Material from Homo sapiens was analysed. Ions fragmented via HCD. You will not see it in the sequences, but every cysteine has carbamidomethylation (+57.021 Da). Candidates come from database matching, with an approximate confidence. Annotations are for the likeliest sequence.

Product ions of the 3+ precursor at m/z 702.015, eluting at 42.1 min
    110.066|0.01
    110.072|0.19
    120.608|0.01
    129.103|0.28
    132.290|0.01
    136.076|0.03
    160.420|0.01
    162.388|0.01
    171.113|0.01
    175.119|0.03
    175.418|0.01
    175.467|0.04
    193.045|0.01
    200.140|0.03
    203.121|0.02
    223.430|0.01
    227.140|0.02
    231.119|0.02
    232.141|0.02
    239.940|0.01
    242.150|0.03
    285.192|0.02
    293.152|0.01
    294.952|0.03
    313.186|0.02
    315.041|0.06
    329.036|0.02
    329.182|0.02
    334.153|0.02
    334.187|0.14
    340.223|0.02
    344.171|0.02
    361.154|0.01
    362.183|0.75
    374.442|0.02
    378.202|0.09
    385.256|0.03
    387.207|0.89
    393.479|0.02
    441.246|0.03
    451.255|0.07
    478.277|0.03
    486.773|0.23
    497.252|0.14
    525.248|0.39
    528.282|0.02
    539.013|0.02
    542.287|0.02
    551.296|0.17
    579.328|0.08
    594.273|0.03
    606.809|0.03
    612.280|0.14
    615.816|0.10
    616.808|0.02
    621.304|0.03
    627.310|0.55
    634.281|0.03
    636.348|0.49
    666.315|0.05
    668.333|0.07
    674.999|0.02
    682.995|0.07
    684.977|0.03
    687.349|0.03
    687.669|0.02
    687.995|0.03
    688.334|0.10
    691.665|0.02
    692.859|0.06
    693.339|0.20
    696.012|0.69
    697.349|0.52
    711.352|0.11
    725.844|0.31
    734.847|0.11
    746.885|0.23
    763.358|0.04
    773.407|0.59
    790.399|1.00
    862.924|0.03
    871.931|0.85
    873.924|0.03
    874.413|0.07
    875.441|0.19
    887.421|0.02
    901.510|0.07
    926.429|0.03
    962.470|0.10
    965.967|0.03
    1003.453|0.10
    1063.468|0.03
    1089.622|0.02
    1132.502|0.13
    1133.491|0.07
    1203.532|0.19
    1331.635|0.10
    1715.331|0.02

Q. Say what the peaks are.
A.
  175.119 y1
  232.141 y2
  478.277 y4
  579.328 y5
  636.348 y6
  773.407 y7
  387.207 y7^2
  901.510 y8
  451.255 y8^2
  486.773 y9^2
  551.296 y10^2
  615.816 y11^2
  697.349 y12^2
  746.885 y13^2
  790.399 y14^2
  871.931 y15^2
  627.310 y16^3
  362.183 b3
  525.248 b4
  612.280 b5
  711.352 b6
  874.413 b7
  1003.453 b8
  1132.502 b9
  1203.532 b10
  1331.635 b11
  666.315 b11^2
  734.847 b12^2
  763.358 b13^2
  887.421 b15^2
  378.202 y7-18^2
  542.287 y10-18^2
  606.809 y11-18^2
  862.924 y15-18^2
  344.171 b3-18
  594.273 b5-18
  693.339 b6-18
  725.844 b12-18^2
  334.187 a3
  497.252 a4
  696.012 prec-18^3
  200.140 int. AK
  329.182 int. EAK
  110.072 Imm-H
  136.076 Imm-Y

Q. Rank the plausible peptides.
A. (pyro)-QLHYSVYEEAKHGTFVGR, 99%